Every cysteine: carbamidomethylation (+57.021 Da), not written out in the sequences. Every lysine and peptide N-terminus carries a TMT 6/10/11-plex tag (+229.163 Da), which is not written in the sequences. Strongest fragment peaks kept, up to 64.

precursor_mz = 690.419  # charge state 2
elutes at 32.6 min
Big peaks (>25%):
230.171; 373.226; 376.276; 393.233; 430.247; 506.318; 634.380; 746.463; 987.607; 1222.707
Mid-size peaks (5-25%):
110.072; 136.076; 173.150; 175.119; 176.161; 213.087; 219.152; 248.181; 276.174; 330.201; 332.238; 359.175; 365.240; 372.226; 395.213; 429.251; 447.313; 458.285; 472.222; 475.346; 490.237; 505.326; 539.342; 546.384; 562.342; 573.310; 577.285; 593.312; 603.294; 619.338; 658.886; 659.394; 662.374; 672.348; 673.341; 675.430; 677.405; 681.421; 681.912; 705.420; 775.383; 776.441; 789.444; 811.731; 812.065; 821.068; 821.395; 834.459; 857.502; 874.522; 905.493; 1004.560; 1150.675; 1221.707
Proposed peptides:
1. YLQAEAVK | confident, 99%
PTMs: only the fixed ones
Chemical formula: C58[13C]8H108N12[15N]2O17
Calculated mass: 1378.8226 Da
Bond coverage: 7 of 7
From protein: SUMO specific peptidase 3 (Senp3, A0A8I6AGU4)
Observed mass: 1378.823 Da
Order not fixed by the main ion series: none
Marked peaks:
ion	m/z
immonium Y	136.076
whole tag	230.171
a1	365.240
y1	376.276
b1	393.233
y6-NH3^2	429.251
y2	475.346
b2	506.318
y3	546.384
b3	634.380
y4	675.430
parent-H2O^2	681.421
parent-NH3^2	681.912
b4	705.420
y5	746.463
b5	834.459
y6-NH3	857.502
y6	874.522
b6	905.493
y7	987.607
b7	1004.560

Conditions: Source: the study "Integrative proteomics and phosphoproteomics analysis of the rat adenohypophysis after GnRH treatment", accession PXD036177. Derived from Rattus norvegicus. Sample conditions: material: adenohypophysis; multiplexed conditions: negative control and GnRH (gonadorelin) treated. Digestion enzyme: trypsin. The instrument was Q Exactive HF, and the fragmentation method was HCD.